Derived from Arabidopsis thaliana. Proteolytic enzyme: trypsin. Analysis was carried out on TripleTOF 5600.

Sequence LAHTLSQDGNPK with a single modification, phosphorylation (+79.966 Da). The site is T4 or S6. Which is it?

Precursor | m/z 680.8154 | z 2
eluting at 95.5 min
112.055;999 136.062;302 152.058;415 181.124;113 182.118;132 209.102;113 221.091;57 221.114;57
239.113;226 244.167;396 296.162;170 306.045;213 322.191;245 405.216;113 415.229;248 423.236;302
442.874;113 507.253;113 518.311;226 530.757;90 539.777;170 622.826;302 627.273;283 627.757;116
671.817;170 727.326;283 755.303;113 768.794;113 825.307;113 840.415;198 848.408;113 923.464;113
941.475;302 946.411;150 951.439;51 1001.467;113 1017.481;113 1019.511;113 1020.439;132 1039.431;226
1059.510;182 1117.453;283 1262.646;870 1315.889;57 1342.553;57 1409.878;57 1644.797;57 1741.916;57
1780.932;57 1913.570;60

Modified at S6: LAHTLS(ph)QDGNPK. Evidence: b4 at 423.236 and y7 at 825.307. Fits S6. Does not fit T4.

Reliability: very strong
Explained peaks: 244.17 y2 | 322.19 b3 | 415.23 y4 | 423.24 b4 | 518.31 b5-H2O | 539.78 y10-H3PO4++ | 671.82 p-H2O++ | 727.33 y7-H3PO4 | 825.31 y7 | 840.42 y8-H3PO4 | 941.48 y9-H3PO4 | 946.41 b8 | 1039.43 y9 | 1117.45 b10